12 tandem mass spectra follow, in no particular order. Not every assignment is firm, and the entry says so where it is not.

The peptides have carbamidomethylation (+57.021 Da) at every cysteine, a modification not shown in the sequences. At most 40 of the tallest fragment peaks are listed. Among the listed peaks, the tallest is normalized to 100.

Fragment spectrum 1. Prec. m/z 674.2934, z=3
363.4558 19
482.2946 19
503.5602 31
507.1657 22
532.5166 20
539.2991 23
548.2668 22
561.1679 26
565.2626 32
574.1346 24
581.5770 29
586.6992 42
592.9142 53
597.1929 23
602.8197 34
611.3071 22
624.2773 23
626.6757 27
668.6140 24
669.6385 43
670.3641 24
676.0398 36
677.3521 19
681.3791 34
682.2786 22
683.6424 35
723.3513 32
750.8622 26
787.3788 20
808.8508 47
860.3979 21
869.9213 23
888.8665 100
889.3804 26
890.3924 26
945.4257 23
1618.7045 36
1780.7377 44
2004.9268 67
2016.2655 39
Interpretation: MLCQMDNHLACVNCVR - probable, 90%
Share of listed intensity explained: 21%
Protein match: Protein HIRA (Hira, Q61666)
Observed mass: 2019.858 Da
Peak identities: 548.2668 = y4; 592.9142 = y14(3+); 668.6140 = precursor-NH3(3+); 808.8508 = y13(2+); 888.8665 = y14(2+); 945.4257 = y15(2+)

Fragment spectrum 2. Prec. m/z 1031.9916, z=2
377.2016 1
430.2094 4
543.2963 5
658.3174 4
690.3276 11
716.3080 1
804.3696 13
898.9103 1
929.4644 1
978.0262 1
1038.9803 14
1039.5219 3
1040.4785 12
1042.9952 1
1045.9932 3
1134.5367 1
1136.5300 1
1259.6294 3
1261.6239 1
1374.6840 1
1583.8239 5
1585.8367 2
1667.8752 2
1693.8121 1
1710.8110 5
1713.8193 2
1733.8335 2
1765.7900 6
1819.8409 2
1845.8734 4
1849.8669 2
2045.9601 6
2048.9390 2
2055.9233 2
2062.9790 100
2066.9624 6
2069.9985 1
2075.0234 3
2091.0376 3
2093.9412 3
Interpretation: GAMAVIDGNVM[+15.9949]AINPSEETK - probable, 90%
Share of listed intensity explained: 56%
Protein match: Clustered mitochondria protein homolog (Cluh, Q5SW19)
Observed mass: 2061.969 Da
Peak identities: 377.2016 = y3; 430.2094 = b5; 543.2963 = b6; 658.3174 = b7; 690.3276 = y6; 804.3696 = y7; 2062.9790 = precursor

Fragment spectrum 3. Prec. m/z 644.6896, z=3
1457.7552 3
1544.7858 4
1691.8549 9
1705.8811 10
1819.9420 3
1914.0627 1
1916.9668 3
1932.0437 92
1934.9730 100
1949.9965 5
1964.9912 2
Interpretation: LLSETEKRPFIDEAKR - uncertain, 60%
Observed mass: 1931.047 Da
Peak identities: 1705.8811 = y14; 1932.0437 = precursor

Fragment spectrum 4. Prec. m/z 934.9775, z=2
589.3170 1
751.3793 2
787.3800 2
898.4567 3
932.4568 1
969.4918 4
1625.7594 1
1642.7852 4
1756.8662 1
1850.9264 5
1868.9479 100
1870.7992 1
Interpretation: LITNSEEIAFYNGNKR - probable, 90%
Share of listed intensity explained: 92%
Protein match: ATP-binding cassette sub-family D member 3 (Abcd3, P55096)
Observed mass: 1867.940 Da
Peak identities: 751.3793 = y6; 787.3800 = b7; 898.4567 = y7; 969.4918 = y8; 1625.7594 = y14-NH3; 1642.7852 = y14; 1868.9479 = precursor

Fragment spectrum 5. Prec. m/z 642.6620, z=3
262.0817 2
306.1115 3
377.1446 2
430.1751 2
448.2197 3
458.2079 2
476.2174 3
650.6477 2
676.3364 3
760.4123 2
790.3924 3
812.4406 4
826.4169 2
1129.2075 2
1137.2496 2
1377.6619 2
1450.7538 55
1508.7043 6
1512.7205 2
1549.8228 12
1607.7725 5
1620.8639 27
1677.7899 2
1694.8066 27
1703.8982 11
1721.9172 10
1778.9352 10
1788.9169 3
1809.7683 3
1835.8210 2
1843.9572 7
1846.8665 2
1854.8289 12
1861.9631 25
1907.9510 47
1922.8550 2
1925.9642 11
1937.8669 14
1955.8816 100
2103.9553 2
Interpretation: M[+15.9949]GTAVPRPPQDMGQLGVR - probable, 90%
Share of listed intensity explained: 35%
Protein match: Splicing factor 3B subunit 2 (Sf3b2, Q3UJB0)
Observed mass: 1924.964 Da
Peak identities: 306.1115 = b3; 377.1446 = b4; 448.2197 = a5; 458.2079 = b5-H2O; 476.2174 = b5; 760.4123 = y7; 826.4169 = b8; 1450.7538 = y13; 1549.8228 = y14; 1620.8639 = y15; 1703.8982 = y16-H2O; 1721.9172 = y16; 1778.9352 = y17; 1925.9642 = precursor

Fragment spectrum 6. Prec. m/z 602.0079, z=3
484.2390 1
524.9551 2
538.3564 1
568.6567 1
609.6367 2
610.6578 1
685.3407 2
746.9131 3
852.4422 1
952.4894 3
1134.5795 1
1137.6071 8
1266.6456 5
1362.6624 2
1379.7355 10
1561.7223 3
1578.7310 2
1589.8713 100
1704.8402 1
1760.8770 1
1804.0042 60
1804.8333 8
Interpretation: TLPILEGKPPERPSNR - probable, 90%
Share of listed intensity explained: 87%
Protein match: Splicing factor, suppressor of white-apricot homolog (Sfswap, Q3USH5)
Observed mass: 1803.002 Da
Peak identities: 538.3564 = b5; 746.9131 = y13(2+); 952.4894 = y8; 1137.6071 = y10; 1266.6456 = y11; 1379.7355 = y12; 1589.8713 = y14; 1804.0042 = precursor

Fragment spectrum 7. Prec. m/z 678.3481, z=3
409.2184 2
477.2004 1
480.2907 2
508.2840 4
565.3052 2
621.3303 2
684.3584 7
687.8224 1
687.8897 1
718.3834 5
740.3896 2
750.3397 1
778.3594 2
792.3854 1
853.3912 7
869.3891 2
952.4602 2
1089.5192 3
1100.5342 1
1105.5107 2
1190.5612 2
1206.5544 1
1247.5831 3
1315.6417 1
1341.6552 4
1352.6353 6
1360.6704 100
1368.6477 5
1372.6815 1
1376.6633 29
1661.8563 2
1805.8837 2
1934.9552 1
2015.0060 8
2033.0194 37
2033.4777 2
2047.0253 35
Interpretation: EIENQKTDAASKPFAEVR - uncertain, 60%
Observed mass: 2032.022 Da
Peak identities: 621.3303 = y5; 718.3834 = y6; 1100.5342 = b10; 1315.6417 = b12; 1661.8563 = y15; 2033.0194 = precursor

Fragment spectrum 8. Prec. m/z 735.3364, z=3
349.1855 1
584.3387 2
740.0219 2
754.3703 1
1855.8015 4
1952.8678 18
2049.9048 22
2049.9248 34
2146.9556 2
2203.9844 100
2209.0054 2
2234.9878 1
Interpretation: GPPPPPGDENREM[+15.9949]DDPSVGPK - probable, 90%
Share of listed intensity explained: 85%
Protein match: Splicing factor 3B subunit 2 (Sf3b2, Q3UJB0)
Observed mass: 2202.987 Da
Peak identities: 349.1855 = b4; 584.3387 = y6; 1855.8015 = y17; 1952.8678 = y18; 2049.9248 = y19; 2146.9556 = y20; 2203.9844 = precursor

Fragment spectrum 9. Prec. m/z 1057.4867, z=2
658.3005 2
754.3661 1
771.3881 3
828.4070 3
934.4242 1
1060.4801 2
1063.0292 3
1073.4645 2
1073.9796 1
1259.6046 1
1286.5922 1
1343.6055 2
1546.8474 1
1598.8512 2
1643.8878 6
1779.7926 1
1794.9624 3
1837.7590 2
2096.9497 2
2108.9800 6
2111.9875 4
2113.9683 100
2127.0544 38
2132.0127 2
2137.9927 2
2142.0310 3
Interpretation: NSLDDLLGPPSNAEGQSDER - uncertain, 60%
Observed mass: 2112.959 Da
Peak identities: 658.3005 = b6; 754.3661 = b7-NH3; 771.3881 = b7; 828.4070 = b8; 1343.6055 = y13; 2113.9683 = precursor

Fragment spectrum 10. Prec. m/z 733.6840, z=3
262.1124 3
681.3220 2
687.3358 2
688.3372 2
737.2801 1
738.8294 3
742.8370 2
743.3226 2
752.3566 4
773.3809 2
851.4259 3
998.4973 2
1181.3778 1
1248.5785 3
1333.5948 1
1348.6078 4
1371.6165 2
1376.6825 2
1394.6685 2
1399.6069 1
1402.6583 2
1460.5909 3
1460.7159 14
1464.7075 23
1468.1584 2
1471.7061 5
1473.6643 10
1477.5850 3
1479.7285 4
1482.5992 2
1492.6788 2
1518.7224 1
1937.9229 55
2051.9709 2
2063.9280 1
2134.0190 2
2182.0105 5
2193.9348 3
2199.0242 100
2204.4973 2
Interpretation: FNPDEDKQNLFVAGM[+15.9949]SDKK - probable, 90%
Share of listed intensity explained: 61%
Protein match: Pre-mRNA-processing factor 17 (Cdc40, Q9DC48)
Observed mass: 2198.030 Da
Peak identities: 681.3220 = y6; 752.3566 = y7; 851.4259 = y8; 998.4973 = y9; 1348.6078 = b11; 1518.7224 = b13; 1937.9229 = y17; 2051.9709 = y18; 2199.0242 = precursor

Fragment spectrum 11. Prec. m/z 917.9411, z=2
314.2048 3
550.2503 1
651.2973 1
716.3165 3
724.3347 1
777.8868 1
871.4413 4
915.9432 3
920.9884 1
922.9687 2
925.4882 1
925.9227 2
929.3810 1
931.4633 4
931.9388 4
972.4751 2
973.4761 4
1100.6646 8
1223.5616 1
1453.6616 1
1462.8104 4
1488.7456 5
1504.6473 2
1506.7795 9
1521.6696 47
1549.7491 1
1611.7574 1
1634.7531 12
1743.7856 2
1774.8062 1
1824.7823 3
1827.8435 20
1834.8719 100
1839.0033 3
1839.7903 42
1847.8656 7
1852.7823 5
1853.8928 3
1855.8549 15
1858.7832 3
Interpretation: SLLPNSSQDELM[+15.9949]EVEK - probable, 90%
Share of listed intensity explained: 50%
Protein match: Serine/arginine repetitive matrix protein 2 (Srrm2, Q8BTI8)
Observed mass: 1833.868 Da
Peak identities: 314.2048 = b3; 651.2973 = y5; 1223.5616 = y10; 1504.6473 = y13-NH3; 1521.6696 = y13; 1634.7531 = y14; 1834.8719 = precursor

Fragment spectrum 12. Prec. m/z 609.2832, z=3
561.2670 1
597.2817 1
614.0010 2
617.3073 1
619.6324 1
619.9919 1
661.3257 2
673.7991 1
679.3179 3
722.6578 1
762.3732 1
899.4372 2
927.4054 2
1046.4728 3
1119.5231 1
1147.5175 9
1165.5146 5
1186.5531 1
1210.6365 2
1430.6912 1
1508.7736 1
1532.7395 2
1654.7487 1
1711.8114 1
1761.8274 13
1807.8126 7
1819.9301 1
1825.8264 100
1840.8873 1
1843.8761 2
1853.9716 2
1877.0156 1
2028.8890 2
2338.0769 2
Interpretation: FDRLETHM[+15.9949]TPEMFR - probable, 90%
Share of listed intensity explained: 72%
Protein match: ATP-dependent RNA helicase A (Dhx9, O70133)
Observed mass: 1824.828 Da
Peak identities: 661.3257 = b5; 679.3179 = y5; 762.3732 = b6; 899.4372 = b7; 927.4054 = y7; 1046.4728 = b8; 1119.5231 = a9; 1147.5175 = b9; 1165.5146 = y9; 1825.8264 = precursor

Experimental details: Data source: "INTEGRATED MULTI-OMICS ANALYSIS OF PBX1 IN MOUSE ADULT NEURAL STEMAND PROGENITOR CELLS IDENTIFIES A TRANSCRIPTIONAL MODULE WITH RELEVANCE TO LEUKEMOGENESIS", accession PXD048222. Sample from Mus musculus. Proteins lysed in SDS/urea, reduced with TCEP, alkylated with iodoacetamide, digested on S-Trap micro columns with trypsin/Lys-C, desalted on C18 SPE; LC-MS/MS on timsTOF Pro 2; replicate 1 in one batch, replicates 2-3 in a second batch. The proteins were cleaved with trypsin. The data come from timsTOF Pro 2. Note that fragments of known charge are reported as if singly charged.